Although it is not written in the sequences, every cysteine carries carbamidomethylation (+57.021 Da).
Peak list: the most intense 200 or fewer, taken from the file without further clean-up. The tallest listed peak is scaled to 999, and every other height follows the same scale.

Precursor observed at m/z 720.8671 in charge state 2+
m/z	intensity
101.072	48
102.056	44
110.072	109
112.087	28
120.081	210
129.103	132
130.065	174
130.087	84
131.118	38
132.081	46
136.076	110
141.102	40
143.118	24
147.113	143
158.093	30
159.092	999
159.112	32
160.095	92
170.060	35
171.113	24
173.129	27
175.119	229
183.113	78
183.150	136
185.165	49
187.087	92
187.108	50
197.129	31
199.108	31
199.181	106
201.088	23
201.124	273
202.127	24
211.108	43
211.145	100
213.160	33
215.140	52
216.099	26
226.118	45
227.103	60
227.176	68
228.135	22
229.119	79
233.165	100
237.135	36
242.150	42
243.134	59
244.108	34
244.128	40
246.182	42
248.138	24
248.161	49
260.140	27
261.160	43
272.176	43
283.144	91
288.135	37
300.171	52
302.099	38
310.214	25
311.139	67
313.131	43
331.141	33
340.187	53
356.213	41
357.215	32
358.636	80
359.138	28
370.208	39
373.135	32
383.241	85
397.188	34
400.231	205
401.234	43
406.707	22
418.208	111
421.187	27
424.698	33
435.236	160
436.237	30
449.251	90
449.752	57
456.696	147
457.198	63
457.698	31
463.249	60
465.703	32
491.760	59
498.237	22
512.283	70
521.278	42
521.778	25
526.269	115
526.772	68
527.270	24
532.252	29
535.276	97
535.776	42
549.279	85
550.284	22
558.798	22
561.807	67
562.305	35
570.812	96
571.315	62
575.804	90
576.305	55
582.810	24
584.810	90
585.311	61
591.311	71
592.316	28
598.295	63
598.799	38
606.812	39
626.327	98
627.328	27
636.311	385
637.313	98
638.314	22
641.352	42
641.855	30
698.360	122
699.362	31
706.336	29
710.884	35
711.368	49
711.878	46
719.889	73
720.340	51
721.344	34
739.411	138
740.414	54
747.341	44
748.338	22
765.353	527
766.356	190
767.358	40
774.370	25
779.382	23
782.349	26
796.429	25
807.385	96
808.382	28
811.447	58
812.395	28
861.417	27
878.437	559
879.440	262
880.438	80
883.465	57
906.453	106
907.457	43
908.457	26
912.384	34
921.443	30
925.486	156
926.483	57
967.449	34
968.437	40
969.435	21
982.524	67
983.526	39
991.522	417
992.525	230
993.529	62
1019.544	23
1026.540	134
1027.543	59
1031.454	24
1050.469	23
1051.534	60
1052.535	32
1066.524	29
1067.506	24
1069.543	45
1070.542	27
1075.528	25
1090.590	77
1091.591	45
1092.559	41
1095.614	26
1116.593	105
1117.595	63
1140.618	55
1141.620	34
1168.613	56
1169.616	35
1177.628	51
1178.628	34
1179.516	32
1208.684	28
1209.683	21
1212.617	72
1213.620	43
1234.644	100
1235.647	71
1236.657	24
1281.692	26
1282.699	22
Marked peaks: 102.056 (a1) | 110.072 (immonium H) | 129.103 (y1-H2O) | 130.087 (y1-NH3) | 147.113 (y1) | 159.092 (immonium W) | 160.095 (immonium W isotope) | 201.124 (a2) | 202.127 (a2 isotope) | 211.108 (b2-H2O) | 229.119 (b2) | 246.182 (y2) | 383.241 (y3) | 397.188 (b3-H2O) | 463.249 (y7 2+) | 498.237 (b4-H2O) | 512.283 (y4) | 598.295 (y9-NH3 2+) | 598.799 (y9-NH3 2+ isotope) | 606.812 (y9 2+) | 698.360 (y5) | 699.362 (y5 isotope) | 811.447 (y6) | 925.486 (y7) | 926.483 (y7 isotope) | 1026.540 (y8) | 1027.543 (y8 isotope) | 1212.617 (y9) | 1213.620 (y9 isotope)
Sequence: EVWTNLWEHVK (secure)
PTMs: none; Formula: C68H97N17O18; Monoisotopic mass: 1439.7197 Da; Matched intensity: 22%; From protein: E3 ubiquitin-protein ligase RNF213 (Rnf213, E9Q555); Location: 557-567; Protein's organism: Mus musculus; Stretches of unproven order: E1-V2
Likely co-fragmented peptide: RKDPELWGSVLLESNPYR [z=3] - 175.119 (y1) | 400.231 (b3) | 435.236 (y3) | 549.279 (y4) | 626.327 (b5) | 636.311 (y5) | 739.411 (b6) | 765.353 (y6) | 878.437 (y7) | 991.522 (y8) | 1069.543 (b9) | 1090.590 (y9) | 1168.613 (b10) | 1177.628 (y10) | 1234.644 (y11) | 1281.692 (b11)

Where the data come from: Sample organism: Mus musculus. Sample details: strain: T. gondii ME49 expressing GFP and luciferase; material: bone marrow-derived dendritic cells; treatment: Toxoplasma gondii infection; time: 2 h post-infection. The protein sample was treated with trypsin for digestion. The spectra come from Q Exactive HF, and fragmentation was by HCD.